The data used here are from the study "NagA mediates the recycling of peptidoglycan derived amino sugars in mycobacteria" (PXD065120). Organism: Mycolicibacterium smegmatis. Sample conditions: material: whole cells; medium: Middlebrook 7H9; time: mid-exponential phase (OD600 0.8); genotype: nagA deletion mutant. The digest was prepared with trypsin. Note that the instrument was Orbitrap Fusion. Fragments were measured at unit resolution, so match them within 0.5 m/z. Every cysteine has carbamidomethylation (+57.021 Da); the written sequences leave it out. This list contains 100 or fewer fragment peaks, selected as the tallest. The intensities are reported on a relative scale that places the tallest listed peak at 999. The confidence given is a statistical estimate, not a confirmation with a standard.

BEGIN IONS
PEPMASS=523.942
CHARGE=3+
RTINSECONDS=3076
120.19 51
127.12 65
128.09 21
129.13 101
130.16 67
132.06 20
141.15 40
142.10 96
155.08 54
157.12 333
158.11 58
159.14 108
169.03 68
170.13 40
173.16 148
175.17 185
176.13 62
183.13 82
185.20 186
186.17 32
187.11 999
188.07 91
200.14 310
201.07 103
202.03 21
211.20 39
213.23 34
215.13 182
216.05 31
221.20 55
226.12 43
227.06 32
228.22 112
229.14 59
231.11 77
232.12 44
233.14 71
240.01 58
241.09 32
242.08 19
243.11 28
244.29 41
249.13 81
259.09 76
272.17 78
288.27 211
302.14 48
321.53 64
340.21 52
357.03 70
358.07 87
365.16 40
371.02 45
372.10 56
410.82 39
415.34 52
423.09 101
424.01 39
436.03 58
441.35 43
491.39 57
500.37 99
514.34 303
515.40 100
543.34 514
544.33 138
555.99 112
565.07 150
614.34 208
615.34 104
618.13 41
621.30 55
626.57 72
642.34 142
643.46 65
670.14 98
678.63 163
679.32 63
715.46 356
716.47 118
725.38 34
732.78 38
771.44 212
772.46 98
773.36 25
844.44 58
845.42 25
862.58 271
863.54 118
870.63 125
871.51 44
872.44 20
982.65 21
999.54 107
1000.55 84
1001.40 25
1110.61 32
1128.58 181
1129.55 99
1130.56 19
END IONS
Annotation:
m/z 175.17: y1+ +R
m/z 288.27: y2+ +L
m/z 514.34: y4+ +PE
m/z 771.44: y6+ +EK
m/z 870.63: y7+ +V
m/z 999.54: y8+ +E
m/z 500.37: y8++
m/z 1128.58: y9+ +E
m/z 565.07: y9++
m/z 678.63: y11++ +NI
m/z 215.13: b2+ +DV
m/z 157.12: y1-H2O+
m/z 1110.61: y9-H2O+
m/z 555.99: y9-H2O++
m/z 187.11: a2+
m/z 543.34: a5+
m/z 515.40: y4+ isotope
m/z 772.46: y6+ isotope
m/z 871.51: y7+ isotope
m/z 1000.55: y8+ isotope
m/z 1129.55: y9+ isotope
Candidate: DVNIEEVEKPELR
ID confidence: 0.99
Chemical formula: C67H112N18O25 | Monoisotopic mass: 1568.8046 Da | Cleavages seen: 8 of 12 | Protein: DUF2469 family protein (MSMEI_2382, I7FBG0) | Position in protein: 86-98 | Residues the ladder does not order: D1-V2, N3-I4, E8-K9, P10-E11